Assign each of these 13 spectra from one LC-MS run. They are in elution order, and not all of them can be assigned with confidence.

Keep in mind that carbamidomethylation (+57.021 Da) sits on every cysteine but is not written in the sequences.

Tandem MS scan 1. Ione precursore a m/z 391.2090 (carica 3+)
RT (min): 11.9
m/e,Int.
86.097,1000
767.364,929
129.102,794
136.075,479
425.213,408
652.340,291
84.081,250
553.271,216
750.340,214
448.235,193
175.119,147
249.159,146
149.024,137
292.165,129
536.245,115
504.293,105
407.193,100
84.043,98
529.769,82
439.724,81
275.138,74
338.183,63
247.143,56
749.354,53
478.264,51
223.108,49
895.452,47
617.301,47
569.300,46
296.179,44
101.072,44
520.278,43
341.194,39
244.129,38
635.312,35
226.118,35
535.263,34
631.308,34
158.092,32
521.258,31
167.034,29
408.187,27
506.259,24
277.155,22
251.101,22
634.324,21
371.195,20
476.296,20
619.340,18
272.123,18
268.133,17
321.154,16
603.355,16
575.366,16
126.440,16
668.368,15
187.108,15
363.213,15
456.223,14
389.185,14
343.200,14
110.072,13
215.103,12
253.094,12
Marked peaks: 84.043 imm. Q-NH3, 84.081 imm. K-NH3, 86.097 imm. L/I, 101.072 imm. Q, 136.075 imm. Y, 158.092 y1-NH3, 175.119 y1, 187.108 int. DV-CO, 215.103 int. DV, 223.108 int. SY-CO, 244.129 int. KD, 249.159 a2, 251.101 int. SY, 268.133 y4-H2O^2, 277.155 b2, 292.165 int. YK, 321.154 y2-NH3, 338.183 y2, 343.200 int. KDV, 407.193 int. YKD, 408.187 y3-NH3, 425.213 y3, 439.724 y7-NH3^2, 448.235 y7^2, 506.259 int. YKDV, 520.278 b4, 521.258 y8-NH3^2, 529.769 y8^2, 535.263 y4-H2O, 536.245 y4-NH3, 553.271 y4, 619.340 b5, 634.324 y5-H2O, 635.312 y5-NH3, 652.340 y5, 749.354 y6-H2O, 750.340 y6-NH3, 767.364 y6, 895.452 y7
Candidate: LYKDVQSYR (0.99)
Likely also present: RYAIVIDHGK (3+, m/z 391.22): 341.194 y3, 504.293 b4, 569.300 y5, 668.368 y6

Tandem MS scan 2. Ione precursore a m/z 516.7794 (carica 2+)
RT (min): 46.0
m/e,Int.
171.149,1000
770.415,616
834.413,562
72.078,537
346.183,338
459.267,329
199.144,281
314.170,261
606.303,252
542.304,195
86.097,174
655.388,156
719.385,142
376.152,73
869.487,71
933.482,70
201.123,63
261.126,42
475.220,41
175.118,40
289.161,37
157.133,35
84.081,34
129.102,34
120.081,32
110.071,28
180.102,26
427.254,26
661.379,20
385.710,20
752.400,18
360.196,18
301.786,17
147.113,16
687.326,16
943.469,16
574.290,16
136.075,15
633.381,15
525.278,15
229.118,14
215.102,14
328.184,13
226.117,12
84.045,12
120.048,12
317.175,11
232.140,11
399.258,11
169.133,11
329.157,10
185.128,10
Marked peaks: 86.097 imm. L/I, 171.149 a2, 175.118 y1, 199.144 b2, 201.123 int. DL-CO, 215.102 int. VD, 229.118 int. DL, 232.140 y2, 261.126 int. LM(ox), 289.161 y3, 314.170 b3, 328.184 int. VDL, 329.157 y4-NH3, 346.183 y4, 360.196 y7^2, 376.152 int. DLM(ox), 399.258 a4, 427.254 b4, 459.267 y5, 475.220 int. VDLM(ox), 542.304 y6-CH4SO, 574.290 b5, 606.303 y6, 655.388 y7-CH4SO, 719.385 y7, 770.415 y8-CH4SO, 834.413 y8, 869.487 y9-CH4SO, 933.482 y9
Candidate: VVDLM(ox)LGGGR (0.99)

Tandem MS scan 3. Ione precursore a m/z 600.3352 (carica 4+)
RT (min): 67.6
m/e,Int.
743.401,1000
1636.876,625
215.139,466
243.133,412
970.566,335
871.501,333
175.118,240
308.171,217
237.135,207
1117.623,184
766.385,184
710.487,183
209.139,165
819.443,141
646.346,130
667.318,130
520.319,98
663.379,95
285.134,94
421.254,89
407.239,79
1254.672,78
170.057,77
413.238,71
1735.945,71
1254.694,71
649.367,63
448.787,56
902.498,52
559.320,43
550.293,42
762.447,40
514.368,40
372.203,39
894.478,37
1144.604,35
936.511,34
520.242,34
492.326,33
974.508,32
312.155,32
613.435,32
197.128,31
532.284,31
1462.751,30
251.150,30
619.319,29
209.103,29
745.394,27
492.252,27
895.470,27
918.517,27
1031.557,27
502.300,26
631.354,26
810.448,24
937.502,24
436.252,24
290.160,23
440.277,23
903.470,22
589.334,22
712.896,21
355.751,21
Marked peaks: 175.118 y1, 197.128 int. VP, 209.103 int. AH, 209.139 int. HV-CO, 215.139 a2, 237.135 int. HV, 243.133 b2, 251.150 int. IH, 285.134 int. HF, 308.171 int. GIH, 312.155 int. VPD, 372.203 y7^2, 407.239 int. GIHV, 413.238 b4, 421.254 b8-H2O^2, 436.252 y8^2, 502.300 y4, 559.320 y10^2, 589.334 y5, 646.346 y6, 663.379 b6, 667.318 int. PDVAHF, 712.896 y13^2, 743.401 y7, 762.447 b7, 871.501 y8, 970.566 y9, 1117.623 y10, 1254.694 y11, 1636.876 y15, 1735.945 y16
Candidate: IEIGIHVPDVAHFVKPGSLVDR (0.99)

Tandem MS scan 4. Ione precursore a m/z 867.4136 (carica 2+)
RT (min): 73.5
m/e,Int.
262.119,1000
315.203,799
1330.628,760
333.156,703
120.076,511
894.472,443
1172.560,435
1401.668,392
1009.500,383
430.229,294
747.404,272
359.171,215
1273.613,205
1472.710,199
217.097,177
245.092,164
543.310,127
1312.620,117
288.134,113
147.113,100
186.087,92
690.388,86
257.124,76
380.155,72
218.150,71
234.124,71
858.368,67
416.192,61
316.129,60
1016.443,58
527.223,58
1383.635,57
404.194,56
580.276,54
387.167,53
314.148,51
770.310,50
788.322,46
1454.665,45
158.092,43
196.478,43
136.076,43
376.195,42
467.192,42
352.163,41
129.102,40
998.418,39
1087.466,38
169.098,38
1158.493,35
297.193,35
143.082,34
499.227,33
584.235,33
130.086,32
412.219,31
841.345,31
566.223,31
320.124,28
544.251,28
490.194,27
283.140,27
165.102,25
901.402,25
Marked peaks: 129.102 y1-H2O, 130.086 y1-NH3, 136.076 imm. Y, 143.082 int. AA, 147.113 y1, 158.092 int. NA-CO, 169.098 int. PA, 186.087 int. NA, 218.150 y2, 234.124 a2, 245.092 b2-NH3, 257.124 int. NAA, 262.119 b2, 297.193 y3-H2O, 314.148 int. NAAG, 315.203 y3, 316.129 b3-NH3, 320.124 int. DFG, 333.156 b3, 352.163 int. FGF, 376.195 a4, 387.167 b4-NH3, 404.194 b4, 412.219 y4-H2O, 430.229 y4, 467.192 int. DFGF, 543.310 y5, 544.251 b6-H2O, 690.388 y6, 747.404 y7, 894.472 y8, 1009.500 y9, 1172.560 y10, 1273.613 y11, 1312.620 y12-H2O, 1330.628 y12, 1401.668 y13, 1472.710 y14
Candidate: FNAAGTYDFGFIDPAK (0.99)

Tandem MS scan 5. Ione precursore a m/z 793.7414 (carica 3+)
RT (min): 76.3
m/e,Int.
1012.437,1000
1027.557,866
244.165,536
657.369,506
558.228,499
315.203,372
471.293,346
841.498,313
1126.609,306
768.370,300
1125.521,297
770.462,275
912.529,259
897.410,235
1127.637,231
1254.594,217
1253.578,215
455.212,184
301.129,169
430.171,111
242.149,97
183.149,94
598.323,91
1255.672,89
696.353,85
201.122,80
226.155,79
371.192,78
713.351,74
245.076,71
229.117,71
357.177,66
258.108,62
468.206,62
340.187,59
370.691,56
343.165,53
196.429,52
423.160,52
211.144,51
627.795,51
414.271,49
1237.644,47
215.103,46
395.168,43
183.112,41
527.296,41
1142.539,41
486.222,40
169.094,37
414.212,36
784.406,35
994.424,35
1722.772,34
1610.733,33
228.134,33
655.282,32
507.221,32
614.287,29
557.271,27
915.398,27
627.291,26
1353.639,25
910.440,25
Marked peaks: 183.149 int. PI-CO, 201.122 int. DL-CO, 211.144 int. PI, 215.103 int. VD, 226.155 y2-H2O, 228.134 int. QV, 229.117 int. DL, 242.149 int. LQ, 244.165 y2, 245.076 int. ED, 258.108 int. EQ, 301.129 b2, 315.203 y3, 340.187 int. PIE, 357.177 int. DLQ, 371.192 int. DAAL, 395.168 int. HEQ, 414.212 int. WGVA, 414.271 y4, 430.171 b3, 455.212 int. PIED, 471.293 y5, 486.222 int. EDLQ, 558.228 b4, 627.291 b10^2, 655.282 b5, 657.369 y6, 696.353 int. PIEDLQ, 768.370 b6, 770.462 y7, 841.498 y8, 897.410 b7, 912.529 y9, 994.424 b8-H2O, 1012.437 b8, 1027.557 y10, 1125.521 b9, 1253.578 b10
Candidate: YHEQPIEDLQVDAALWGVAPK (0.99)

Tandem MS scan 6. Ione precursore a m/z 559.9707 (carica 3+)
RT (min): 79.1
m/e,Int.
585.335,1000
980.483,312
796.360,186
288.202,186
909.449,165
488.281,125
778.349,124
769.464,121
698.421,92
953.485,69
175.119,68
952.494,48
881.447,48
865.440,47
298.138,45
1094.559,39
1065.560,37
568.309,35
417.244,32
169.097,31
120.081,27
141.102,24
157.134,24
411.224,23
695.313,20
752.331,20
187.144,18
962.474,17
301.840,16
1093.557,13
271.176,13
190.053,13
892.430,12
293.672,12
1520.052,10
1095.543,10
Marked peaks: 120.081 imm. F, 141.102 int. PA-CO, 169.097 int. PA, 175.119 y1, 271.176 y2-NH3, 288.202 y2, 298.138 int. PAE, 411.224 int. LPAE, 417.244 y3, 488.281 y4, 568.309 y5-NH3, 585.335 y5, 695.313 b5, 698.421 y6, 769.464 y7, 778.349 b6-H2O, 796.360 b6, 881.447 a7, 909.449 b7, 962.474 b8-H2O, 980.483 b8, 1093.557 b9
Candidate: DFREFTIALPAEIR (0.99)

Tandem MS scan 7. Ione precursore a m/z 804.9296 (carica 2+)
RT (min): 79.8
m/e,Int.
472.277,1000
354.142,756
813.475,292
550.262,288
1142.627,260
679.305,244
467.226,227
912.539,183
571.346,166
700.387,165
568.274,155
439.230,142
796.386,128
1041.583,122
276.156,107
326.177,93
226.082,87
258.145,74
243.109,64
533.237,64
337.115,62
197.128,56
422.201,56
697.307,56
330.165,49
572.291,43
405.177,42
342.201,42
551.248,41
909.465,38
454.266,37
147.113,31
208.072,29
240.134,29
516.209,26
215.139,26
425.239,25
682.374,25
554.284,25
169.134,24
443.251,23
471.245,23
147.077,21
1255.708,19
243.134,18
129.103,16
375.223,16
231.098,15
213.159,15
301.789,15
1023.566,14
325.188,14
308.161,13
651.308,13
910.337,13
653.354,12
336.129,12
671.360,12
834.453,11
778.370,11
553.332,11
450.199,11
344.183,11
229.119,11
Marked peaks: 129.103 y1-H2O, 147.113 y1, 169.134 int. VP-CO, 197.128 int. VP, 208.072 b2-H2O, 213.159 int. VI, 215.139 int. IT, 226.082 b2, 229.119 int. EV, 231.098 int. TE, 243.109 int. NQ, 243.134 int. IE, 258.145 y2-H2O, 276.156 y2, 330.165 int. TEV, 336.129 b3-H2O, 337.115 b3-NH3, 342.201 int. EVI, 344.183 int. ITE, 354.142 b3, 375.223 y3, 425.239 int. EVPV, 439.230 a4, 443.251 int. ITEV, 450.199 b4-NH3, 454.266 y4-H2O, 467.226 b4, 471.245 int. EVIE, 472.277 y4, 550.262 b5-H2O, 551.248 b5-NH3, 553.332 y5-H2O, 568.274 b5, 571.346 y5, 679.305 b6-H2O, 682.374 y6-H2O, 700.387 y6, 778.370 b7-H2O, 796.386 b7, 813.475 y7, 909.465 b8, 912.539 y8, 1023.566 y9-H2O, 1041.583 y9, 1142.627 y10, 1255.708 y11
Candidate: (pyro)-QNQITEVIEVPVEK (0.99)

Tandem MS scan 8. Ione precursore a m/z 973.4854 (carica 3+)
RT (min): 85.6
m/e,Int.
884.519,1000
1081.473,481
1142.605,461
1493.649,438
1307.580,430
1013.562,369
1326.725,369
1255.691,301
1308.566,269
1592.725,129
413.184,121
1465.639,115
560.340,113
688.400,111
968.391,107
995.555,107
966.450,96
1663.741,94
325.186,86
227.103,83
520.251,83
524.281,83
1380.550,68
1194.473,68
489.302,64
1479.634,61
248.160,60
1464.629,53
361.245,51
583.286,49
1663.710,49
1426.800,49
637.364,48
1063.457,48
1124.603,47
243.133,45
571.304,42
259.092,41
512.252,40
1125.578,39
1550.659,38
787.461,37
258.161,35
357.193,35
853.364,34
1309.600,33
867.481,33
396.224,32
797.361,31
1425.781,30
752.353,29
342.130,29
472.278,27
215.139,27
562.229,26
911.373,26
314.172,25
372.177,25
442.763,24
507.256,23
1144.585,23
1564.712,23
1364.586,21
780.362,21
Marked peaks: 215.139 int. LT, 227.103 int. PE, 243.133 int. LE, 248.160 y2, 259.092 int. EE, 314.172 int. ALE, 325.186 int. PVQ, 342.130 int. DPE, 357.193 int. WVA, 361.245 y3, 372.177 int. LEE, 396.224 int. PVQA, 413.184 int. PEW, 442.763 y8^2, 472.278 y4-NH3, 489.302 y4, 512.252 int. PEWV, 520.251 b5, 524.281 int. PVQAQ, 560.340 y5, 562.229 int. PYWD, 583.286 int. PEWVA, 637.364 int. PVQAQL, 688.400 y6, 780.362 b7, 787.461 y7, 884.519 y8, 966.450 b8, 995.555 y9-H2O, 1013.562 y9, 1063.457 b9-H2O, 1081.473 b9, 1124.603 y10-H2O, 1125.578 y10-NH3, 1142.605 y10, 1255.691 y11, 1307.580 b11, 1326.725 y12, 1493.649 b12, 1564.712 a13, 1592.725 b13, 1663.741 b14
Candidate: IGPDHPYWDPEWVALEEPVQAQLTK (0.99)

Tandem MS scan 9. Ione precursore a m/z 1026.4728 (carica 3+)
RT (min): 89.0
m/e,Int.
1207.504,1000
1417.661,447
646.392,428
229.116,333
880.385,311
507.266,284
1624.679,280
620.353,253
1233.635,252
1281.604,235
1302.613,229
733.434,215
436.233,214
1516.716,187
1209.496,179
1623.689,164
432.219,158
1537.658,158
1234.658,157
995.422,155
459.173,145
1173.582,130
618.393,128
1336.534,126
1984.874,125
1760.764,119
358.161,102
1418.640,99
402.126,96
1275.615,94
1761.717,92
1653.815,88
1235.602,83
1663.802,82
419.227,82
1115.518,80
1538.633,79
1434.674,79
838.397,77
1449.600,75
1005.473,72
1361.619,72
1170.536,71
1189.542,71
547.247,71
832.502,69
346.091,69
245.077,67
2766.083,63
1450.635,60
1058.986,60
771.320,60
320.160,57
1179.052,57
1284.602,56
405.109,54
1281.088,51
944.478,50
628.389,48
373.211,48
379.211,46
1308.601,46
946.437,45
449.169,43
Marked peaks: 229.116 b2, 358.161 b3, 379.211 int. QLH, 405.109 int. DEC, 432.219 y3, 547.247 y4, 880.385 y6, 995.422 y7, 1207.504 y9, 1336.534 y10, 1449.600 y11, 1623.689 y13, 1624.679 y13 M+1, 1760.764 y14, 1984.874 y16-NH3
Candidate: LDECGFQLIQLHSSLEPDDFWDQER (0.90)

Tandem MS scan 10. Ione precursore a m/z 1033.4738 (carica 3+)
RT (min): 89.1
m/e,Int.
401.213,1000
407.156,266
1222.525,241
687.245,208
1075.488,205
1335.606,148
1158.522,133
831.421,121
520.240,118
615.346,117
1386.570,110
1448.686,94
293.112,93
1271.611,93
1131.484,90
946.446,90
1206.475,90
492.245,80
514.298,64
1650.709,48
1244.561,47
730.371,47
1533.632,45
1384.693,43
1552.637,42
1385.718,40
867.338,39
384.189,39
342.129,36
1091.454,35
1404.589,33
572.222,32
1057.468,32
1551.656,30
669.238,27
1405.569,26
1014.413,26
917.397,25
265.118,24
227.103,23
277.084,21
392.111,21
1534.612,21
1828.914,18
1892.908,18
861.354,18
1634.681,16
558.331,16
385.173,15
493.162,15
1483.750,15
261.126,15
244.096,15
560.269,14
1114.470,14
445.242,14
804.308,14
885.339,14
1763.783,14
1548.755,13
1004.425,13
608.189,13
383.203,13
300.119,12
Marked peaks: 227.103 int. PE, 261.126 int. LM(ox), 265.118 a2, 277.084 int. M(ox)E, 293.112 b2, 342.129 int. PED, 383.203 y3-H2O, 384.189 y3-NH3, 392.111 int. M(ox)ED, 401.213 y3, 407.156 b3, 445.242 int. PTFV, 492.245 a4, 493.162 int. M(ox)EDT, 514.298 y4, 520.240 b4, 558.331 int. PTFVL, 572.222 int. PEDTE, 615.346 y5, 687.245 int. PEDTED, 730.371 y6, 831.421 y7, 861.354 b7, 946.446 y8, 1057.468 y9-H2O, 1075.488 y9, 1091.454 b9, 1158.522 y10-CH4SO, 1206.475 b10, 1222.525 y10, 1271.611 y11-CH4SO, 1335.606 y11, 1384.693 y12-CH4SO, 1386.570 b12-H2O, 1404.589 b12, 1448.686 y12, 1533.632 b13-H2O, 1534.612 b13-NH3, 1551.656 b13, 1650.709 b14, 1763.783 b15, 1892.908 y16
Candidate: YENLPEDTEDPTFVLLM(ox)EDTDTIPER (0.99)

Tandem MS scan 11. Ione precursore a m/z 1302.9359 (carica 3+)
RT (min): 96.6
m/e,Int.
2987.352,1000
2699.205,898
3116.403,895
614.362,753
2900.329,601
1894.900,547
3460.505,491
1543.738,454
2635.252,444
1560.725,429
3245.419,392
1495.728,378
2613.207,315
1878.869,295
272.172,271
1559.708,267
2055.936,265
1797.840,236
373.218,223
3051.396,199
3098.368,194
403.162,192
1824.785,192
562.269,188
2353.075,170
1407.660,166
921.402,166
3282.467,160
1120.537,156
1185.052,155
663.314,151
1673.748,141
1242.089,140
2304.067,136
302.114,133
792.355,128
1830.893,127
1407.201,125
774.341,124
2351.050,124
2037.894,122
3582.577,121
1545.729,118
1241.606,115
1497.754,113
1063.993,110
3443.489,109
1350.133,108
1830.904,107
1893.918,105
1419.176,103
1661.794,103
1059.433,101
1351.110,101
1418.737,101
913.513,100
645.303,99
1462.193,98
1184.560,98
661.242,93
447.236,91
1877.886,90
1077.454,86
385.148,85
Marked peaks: 272.172 y2, 373.218 y3, 385.148 int. WDT-H2O, 403.162 int. WDT, 447.236 b3, 562.269 b4, 614.362 y5, 645.303 b5-H2O, 663.314 b5, 774.341 b6-H2O, 792.355 b6, 913.513 y8, 921.402 b7, 1077.454 b9-H2O, 1184.560 y21^2, 1185.052 y21^2 M+1, 1350.133 y24^2, 1559.708 y14, 1560.725 y14 M+1, 1797.840 y16, 1830.893 y17-CH4SO, 1877.886 y17-NH3, 1894.900 y17, 2037.894 y18-NH3, 2351.050 y21-NH3, 2635.252 y24-CH4SO, 2699.205 y24, 3098.368 y28-NH3, 3443.489 y31-NH3, 3460.505 y31
Candidate: FIWDTEESSLSMIELACPHTPESGM(ox)EALDQITPR (0.90)

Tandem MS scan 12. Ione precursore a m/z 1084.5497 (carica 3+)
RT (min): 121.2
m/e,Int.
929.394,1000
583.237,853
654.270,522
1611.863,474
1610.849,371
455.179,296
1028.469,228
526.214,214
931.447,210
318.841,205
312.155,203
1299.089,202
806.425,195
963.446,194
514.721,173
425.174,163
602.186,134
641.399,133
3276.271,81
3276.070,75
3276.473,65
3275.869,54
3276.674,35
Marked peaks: 312.155 a3, 455.179 b4, 526.214 b5, 583.237 b6, 641.399 y7, 654.270 b7, 929.394 b9, 1028.469 b10, 1610.849 y17, 1611.863 y17 M+1
Candidate: (pyro)-QVEDAGAQFVAAPVFGAPAM(ox)ADAGQLVGVLAGPK (0.60)

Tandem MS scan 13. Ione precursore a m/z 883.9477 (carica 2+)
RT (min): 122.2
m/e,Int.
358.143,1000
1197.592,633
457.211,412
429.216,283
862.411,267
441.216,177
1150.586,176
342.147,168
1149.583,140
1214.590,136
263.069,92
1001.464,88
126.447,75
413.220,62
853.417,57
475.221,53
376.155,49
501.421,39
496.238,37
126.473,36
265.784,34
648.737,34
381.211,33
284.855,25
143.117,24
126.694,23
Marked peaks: 358.143 b3, 381.211 y3, 429.216 a4, 457.211 b4, 496.238 y4, 1001.464 y9, 1197.592 y11
Candidate: (pyro)-QVM(ox)VIPVGMGFLDYAK (0.90)

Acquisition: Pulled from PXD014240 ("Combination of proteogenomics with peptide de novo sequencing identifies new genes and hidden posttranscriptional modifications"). The sample material stems from Sordaria macrospora. Recorded for this sample: strain: R19027 (wild type); genotype: wild type; genome: PRJNA391581; material: mycelium; time: 7 days; medium: BMM liquid medium; method: trypsin digestion, pH 8. The peptides come from proteins digested with trypsin.